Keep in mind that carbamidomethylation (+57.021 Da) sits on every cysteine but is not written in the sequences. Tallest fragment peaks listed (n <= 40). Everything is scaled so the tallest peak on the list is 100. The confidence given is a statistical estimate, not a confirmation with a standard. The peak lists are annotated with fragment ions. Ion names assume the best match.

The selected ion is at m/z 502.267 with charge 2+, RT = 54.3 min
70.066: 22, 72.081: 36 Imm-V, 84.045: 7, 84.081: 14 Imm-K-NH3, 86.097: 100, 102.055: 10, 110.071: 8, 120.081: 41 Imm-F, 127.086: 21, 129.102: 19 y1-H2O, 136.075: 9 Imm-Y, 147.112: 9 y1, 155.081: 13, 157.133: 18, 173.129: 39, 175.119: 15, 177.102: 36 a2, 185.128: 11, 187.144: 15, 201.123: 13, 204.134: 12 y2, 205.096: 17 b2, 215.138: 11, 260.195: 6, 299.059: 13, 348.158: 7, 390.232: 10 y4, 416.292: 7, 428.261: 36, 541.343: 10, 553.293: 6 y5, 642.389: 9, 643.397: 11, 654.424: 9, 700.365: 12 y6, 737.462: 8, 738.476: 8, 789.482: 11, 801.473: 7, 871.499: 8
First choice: GFVFYSVGK
Match probability: 99%
Competing matches: none found
Formula: C50H70N10O12
Monoisotopic mass: 1002.5175 Da
Bond coverage: 6 of 8
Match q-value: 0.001
Measured neutral mass: 1002.519 Da
Residues whose order the peaks leave open: G1-F2, S6-V7
Probably co-isolated: SIM[+15.9949]LLPVGR, charge 2, m/z 501.29; its peaks: 175.119 = y1 | 201.123 = b2 | 348.158 = b3 | 428.261 = y4 | 541.343 = y5 | 654.424 = y6

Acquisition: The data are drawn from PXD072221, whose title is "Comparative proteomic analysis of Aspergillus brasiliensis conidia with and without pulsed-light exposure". Material from Aspergillus brasiliensis CBS 101740 was analysed. Recorded for this sample: strain: CBS 101740; material: conidia; treatment: untreated control; dose: 0 J/cm2. Protein digestion was performed with trypsin. The mass spectrometer used for acquisition was Q Exactive HF.